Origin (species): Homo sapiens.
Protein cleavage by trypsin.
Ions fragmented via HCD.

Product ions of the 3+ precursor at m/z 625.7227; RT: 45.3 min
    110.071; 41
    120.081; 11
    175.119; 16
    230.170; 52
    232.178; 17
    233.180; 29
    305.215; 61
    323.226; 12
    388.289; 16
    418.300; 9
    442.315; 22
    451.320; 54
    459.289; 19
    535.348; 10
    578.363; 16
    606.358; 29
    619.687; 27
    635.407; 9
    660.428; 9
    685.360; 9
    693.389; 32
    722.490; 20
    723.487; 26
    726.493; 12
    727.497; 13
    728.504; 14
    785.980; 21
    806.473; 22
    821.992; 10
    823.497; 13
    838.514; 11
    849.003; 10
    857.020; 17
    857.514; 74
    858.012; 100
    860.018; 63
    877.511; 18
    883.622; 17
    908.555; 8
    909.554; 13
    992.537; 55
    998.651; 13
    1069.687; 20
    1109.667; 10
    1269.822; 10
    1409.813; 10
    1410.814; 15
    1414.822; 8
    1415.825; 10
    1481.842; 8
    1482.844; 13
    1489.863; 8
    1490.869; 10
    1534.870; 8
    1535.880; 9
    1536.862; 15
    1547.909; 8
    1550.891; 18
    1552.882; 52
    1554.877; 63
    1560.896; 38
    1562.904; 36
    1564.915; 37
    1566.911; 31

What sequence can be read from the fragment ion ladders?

The uncharged mass of the precursor at m/z 625.7227 (3+) is 1874.146 Da.

y ions read from the C-terminal end; the starting point is water plus a proton (19.018):
y1 451.320: +432.302 = K(+304.21)
y2 883.622: +432.302 = K(+304.21)
y3 998.651: +115.029 = D
y4 1069.687: +71.036 = A
From the final y ion to the whole peptide (MH+): 805.47 = a stretch of undetermined residues

b series from the N-terminal end, starting value H+ (1.007):
b2 459.289: +458.282 = a gap that may be G + P, after taking off the terminal +304.21 (this step gives no order)
b3 606.358: +147.069 = F
b4 693.389: +87.031 = S
b5 806.473: +113.084 = L/I
b6 877.511: +71.038 = A
b7 992.537: +115.026 = D
Subtracting water and the last b ion from MH+: 864.61 = tentatively K(+304.21) + K(+304.21)

What the steps support is [gap 458.282]FSLADK[TMTpro]K[TMTpro]; they leave the rest open. I and L are not distinguished.

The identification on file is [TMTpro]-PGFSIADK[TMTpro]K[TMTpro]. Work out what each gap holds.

458.282: [TMTpro]-PG, 458.281 by calculation
Whole peptide: calculated 1874.145 Da, measured 1874.146.

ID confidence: 0.99
Peaks accounted for: imm F = 120.081, tag ion = 305.215, y2²⁺ = 442.315, y1 = 451.320, b2 = 459.289, y4²⁺ = 535.348, a3 = 578.363, b3 = 606.358, y6²⁺ = 635.407, b4 = 693.389, b5 = 806.473, b6 = 877.511, y2 = 883.622, b7 = 992.537, y3 = 998.651, y4 = 1069.687